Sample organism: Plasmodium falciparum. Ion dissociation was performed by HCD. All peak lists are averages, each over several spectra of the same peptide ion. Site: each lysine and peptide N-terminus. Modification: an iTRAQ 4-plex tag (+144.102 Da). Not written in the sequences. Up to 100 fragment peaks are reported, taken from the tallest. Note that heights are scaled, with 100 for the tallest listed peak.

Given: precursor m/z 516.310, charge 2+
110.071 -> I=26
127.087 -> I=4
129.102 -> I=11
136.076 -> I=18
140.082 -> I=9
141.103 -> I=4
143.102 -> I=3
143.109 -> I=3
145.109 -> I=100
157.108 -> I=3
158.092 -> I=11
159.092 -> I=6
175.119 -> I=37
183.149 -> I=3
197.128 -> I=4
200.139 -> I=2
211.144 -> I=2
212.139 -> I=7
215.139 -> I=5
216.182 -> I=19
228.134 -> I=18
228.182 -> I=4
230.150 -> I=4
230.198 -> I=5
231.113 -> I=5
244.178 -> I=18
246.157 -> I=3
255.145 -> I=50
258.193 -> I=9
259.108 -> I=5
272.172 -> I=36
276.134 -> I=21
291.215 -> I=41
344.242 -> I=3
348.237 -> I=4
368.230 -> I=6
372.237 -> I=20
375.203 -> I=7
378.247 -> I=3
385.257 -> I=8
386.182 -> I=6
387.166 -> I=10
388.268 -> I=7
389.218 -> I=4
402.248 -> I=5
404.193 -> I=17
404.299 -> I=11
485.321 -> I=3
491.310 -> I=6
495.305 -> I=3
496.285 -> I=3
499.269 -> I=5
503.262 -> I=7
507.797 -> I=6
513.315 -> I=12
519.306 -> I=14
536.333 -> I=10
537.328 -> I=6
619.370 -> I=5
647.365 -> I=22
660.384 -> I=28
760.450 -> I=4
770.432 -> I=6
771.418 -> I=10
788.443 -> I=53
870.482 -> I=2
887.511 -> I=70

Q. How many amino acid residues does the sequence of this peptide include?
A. A total of 7 residues.

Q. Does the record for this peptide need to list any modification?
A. The answer is no.

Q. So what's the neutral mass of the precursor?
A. Neutral mass = 2 × (m/z − 1.00728) = 1030.605 Da.

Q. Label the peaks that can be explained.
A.
175.119 y1 +R
272.172 y2 +P
385.257 y3 +I
513.315 y4 +Q
660.384 y5 +F
788.443 y6 +Q
244.178 b1 +V
372.237 b2 +Q
519.306 b3 +F
647.365 b4 +Q
760.450 b5 +I
157.108 y1-H2O
158.092 y1-NH3
255.145 y2-NH3
368.230 y3-NH3
495.305 y4-H2O
496.285 y4-NH3
771.418 y6-NH3
216.182 a1
344.242 a2
491.310 a3
619.370 a4
507.797 p-NH3^2
183.149 IP-CO internal
211.144 IP internal
276.134 QF internal
389.218 FQI internal
404.193 QFQ internal
145.109 whole tag

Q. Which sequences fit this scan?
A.
* VQFQIPR (confidence 0.99)

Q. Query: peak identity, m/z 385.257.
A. At m/z 385.257 the ion is y3, which denotes the last 3 residues (IPR), charge 1+.

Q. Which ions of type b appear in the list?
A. b1, b2, b3, b4 and b5.

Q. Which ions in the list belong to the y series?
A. y1, y2, y3, y4, y5 and y6.